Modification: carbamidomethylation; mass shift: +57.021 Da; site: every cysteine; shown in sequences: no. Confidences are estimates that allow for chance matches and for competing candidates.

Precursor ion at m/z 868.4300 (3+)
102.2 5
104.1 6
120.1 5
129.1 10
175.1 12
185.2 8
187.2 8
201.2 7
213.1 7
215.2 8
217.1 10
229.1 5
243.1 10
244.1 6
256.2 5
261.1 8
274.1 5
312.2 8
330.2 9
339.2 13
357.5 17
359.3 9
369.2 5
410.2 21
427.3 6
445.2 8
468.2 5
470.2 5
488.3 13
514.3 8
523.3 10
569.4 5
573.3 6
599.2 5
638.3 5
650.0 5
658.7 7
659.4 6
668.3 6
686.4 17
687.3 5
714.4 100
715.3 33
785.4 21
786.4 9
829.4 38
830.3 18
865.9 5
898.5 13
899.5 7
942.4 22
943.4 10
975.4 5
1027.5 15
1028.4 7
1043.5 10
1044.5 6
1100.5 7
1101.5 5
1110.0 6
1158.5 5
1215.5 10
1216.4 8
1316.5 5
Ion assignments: immonium M at 104.1; y1 at 175.1; b2 at 217.1; b3-H2O at 312.2; b3 at 330.2; y3 at 359.3; b4-H2O at 427.3; b4 at 445.2; y4-H2O at 470.2; y4 at 488.3; b9(2+) at 514.3; b5 at 573.3; y12-H2O(2+) at 650.0; b6-H2O at 668.3; b6 at 686.4; b6 13C at 687.3; y6 at 714.4; y6 13C at 715.3; b7 at 785.4; b7 13C at 786.4; y7 at 829.4; y7 13C at 830.3; b8 at 898.5; b8 13C at 899.5; y8 at 942.4; y8 13C at 943.4; b9 at 1027.5; b9 13C at 1028.4; y9 at 1043.5; y9 13C at 1044.5; y10 at 1100.5; y10 13C at 1101.5; y11 at 1215.5; y11 13C at 1216.4; y12 at 1316.5
Proposed peptide: TDLDKLVIEMETN(+0.98)GTIDPEEAIR
Confidence in the match: highly likely, 90%
Mods: deamidation on N13; Elemental formula: C110H183N27O43S; Theoretical neutral mass: 2602.2684 Da; Explained intensity: 69%; Backbone bonds with an ion: 18 of 22; Precursor neutral mass: 2602.268 Da; Order not shown by the fragments: T1-D2, M10-E11, P18-E19, A21-I22

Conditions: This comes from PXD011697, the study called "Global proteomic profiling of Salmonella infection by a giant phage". The sample derives from Salmonella phage SPN3US. Sample conditions: material: cells; medium: M9CA medium with glucose. Protease used: trypsin. The peptides were measured on Orbitrap Fusion Lumos. Fragment tolerance: 0.5 m/z.